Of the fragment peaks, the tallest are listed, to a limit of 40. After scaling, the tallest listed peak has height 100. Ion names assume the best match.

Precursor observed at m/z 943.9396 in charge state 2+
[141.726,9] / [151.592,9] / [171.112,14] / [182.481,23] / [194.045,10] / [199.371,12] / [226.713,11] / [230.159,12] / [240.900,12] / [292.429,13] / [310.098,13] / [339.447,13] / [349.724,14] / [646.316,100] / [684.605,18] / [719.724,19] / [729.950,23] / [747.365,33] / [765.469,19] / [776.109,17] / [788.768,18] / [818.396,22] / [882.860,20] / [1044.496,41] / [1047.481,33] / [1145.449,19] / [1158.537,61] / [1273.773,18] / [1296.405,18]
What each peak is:
171.11	b(2)
646.32	y(6)
747.37	y(7)
818.40	y(8)
1044.50	y(10)
1158.54	y(12)
Assignment: VALDNSEGGPEATPSGETR (prob. 90%)
Theoretical neutral mass: 1885.8654 Da
Matched intensity: 42%
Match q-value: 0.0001
From protein: R3H domain-containing protein 4 (R3hdm4, Q4VBF2)
Protein positions: 2-20
Species: Mus musculus
Measured neutral mass: 1885.865 Da

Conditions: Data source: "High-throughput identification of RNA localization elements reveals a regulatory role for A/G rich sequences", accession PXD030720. The sample was sourced from Mus musculus. Experimental condition: material: RNA pull-down eluate from differentiated neuronal cell lysate; extract: desthiobiotinylated RNA affinity purification. The digesting enzyme was trypsin. Data acquired on Q Exactive HF. Multiply charged fragments may be listed at their singly charged m/z, since the data were charge-deconvoluted.